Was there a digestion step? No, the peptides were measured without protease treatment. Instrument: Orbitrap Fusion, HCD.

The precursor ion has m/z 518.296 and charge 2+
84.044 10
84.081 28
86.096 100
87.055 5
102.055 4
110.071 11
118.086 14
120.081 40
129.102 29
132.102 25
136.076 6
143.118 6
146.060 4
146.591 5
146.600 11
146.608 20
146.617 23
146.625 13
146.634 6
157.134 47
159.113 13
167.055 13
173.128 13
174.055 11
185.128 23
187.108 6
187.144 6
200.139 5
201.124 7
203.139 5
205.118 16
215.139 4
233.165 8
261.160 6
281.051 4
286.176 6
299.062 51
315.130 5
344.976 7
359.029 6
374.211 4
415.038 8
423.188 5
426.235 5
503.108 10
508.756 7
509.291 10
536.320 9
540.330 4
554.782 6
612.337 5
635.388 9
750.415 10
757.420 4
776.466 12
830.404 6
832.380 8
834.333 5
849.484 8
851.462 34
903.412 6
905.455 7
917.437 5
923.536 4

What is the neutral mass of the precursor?
1034.577 Da, from (m/z − 1.00728) × 2.

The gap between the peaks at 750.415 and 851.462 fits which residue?
The gap equals 101.047 and corresponds to threonine (T), which has a residue mass of 101.048.

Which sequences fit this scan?
AITDVTRFL
P(correct): 0.99

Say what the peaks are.
imm L/I 86.096 | a(2) 157.134 | imm F 120.081 | y(7) 851.462 | y(1) 132.102 | b(2) 185.128 | prec-H2O^2+ 509.291 | y(6) 750.415 | y(5) 635.388 | y(4) 536.320 | b(3) 286.176 | y(2)-H2O 261.160 | y(7)^2+ 426.235 | b(7) 757.420

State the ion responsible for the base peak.
m/z 86.096 = imm L/I; the immonium ion of leucine or isoleucine.